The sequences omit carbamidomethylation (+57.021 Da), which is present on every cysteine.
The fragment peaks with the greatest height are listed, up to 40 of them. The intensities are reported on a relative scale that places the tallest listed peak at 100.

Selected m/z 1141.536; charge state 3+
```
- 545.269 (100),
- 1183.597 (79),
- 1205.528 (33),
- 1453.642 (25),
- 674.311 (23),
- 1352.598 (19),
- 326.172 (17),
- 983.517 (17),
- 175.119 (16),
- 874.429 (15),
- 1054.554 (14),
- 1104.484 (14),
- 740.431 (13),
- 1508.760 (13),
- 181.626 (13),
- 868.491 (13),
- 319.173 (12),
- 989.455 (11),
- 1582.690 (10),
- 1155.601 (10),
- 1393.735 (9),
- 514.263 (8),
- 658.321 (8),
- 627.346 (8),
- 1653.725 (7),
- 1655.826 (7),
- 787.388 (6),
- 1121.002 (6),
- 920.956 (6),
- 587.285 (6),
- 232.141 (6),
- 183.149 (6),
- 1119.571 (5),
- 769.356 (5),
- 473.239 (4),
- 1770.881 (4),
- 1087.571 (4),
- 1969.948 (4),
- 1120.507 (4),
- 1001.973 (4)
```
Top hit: DRIELLQDAEPLDFNAETFTDDSLEPESGR
Estimated confidence: 99%
Chemical formula: C146H224N38O57
Calculated monoisotopic mass: 3421.5798 Da
Intensity explained: 93%
Bonds covered: 24 of 29
Source protein: G-protein coupled receptor-associated protein LMBRD2 isoform X1 (Lmbrd2, A0A8C2QP90)
Position in protein: 646-675
Organism: Cricetulus griseus
Observed mass: 3421.586 Da
Stretches of unproven order: D1-E4, P11-L12, P26-E27
Peak labels:
175.119,y_1+
232.141,y_2+
319.173,y_3+
326.172,internal PLD
473.239,internal PLDF
514.263,b_4+
545.269,y_5+
587.285,internal PLDFN
627.346,b_5+
658.321,internal PLDFNA
674.311,y_6+
740.431,b_6+
787.388,y_7+
868.491,b_7+
874.429,y_8+
920.956,b_16++
983.517,b_8+
989.455,y_9+
1054.554,b_9+
1104.484,y_10+
1120.507,y_20++
1121.002,y_20++ isotope
1155.601,a_10+
1183.597,b_10+
1205.528,y_11+
1352.598,y_12+
1393.735,b_12+
1453.642,y_13+
1508.760,b_13+
1582.690,y_14+
1653.725,y_15+
1655.826,b_14+
1969.948,b_17+

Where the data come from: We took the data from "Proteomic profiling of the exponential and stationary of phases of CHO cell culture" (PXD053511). Taxonomy: Cricetulus griseus. Cleaved with trypsin. Acquisition: HCD on Orbitrap Eclipse.